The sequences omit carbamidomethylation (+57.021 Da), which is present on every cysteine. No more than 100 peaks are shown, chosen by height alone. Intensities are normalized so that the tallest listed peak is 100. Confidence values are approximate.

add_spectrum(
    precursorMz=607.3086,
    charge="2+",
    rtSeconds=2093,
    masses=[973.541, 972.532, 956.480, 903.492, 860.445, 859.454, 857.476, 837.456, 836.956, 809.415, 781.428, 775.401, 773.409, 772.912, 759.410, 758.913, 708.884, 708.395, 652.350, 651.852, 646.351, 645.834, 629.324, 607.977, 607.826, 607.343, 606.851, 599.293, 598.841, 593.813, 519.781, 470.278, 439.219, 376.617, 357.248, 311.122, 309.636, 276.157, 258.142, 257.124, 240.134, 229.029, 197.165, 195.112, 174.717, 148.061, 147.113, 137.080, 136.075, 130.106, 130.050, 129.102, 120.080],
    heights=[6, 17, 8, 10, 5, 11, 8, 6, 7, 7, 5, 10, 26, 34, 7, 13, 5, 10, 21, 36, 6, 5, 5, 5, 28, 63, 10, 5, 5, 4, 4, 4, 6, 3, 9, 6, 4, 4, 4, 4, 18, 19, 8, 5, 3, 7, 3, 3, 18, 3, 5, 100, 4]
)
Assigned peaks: 148.061 -> y1 +E, 311.122 -> y2 +Y, 439.219 -> y3 +K, 809.415 -> y6 +LQE, 956.480 -> y7 +F, 258.142 -> b2 +KE, 646.351 -> b5 +FLQ, 775.401 -> b6 +E, 903.492 -> b7 +K, 130.050 -> y1-H2O, 240.134 -> b2-H2O, 629.324 -> b5-NH3, 120.080 -> F immonium, 136.075 -> Y immonium, 137.080 -> Y immonium+i
Sequences that fit: {"KEFLQEKYE": 0.99}
Elemental formula: C56H84N12O18; Precursor mass error: -0.0 ppm; Bond coverage: 6 of 8; Measured neutral mass: 1212.603 Da

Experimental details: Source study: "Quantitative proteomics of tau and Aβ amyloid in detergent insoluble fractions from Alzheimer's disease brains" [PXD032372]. Sample species: Homo sapiens. Sample details: material: frontal cortex; clinical group: Alzheimer's disease. Protein digestion was performed with Lys-N. MS2 spectra: HCD, acquired on Orbitrap Eclipse.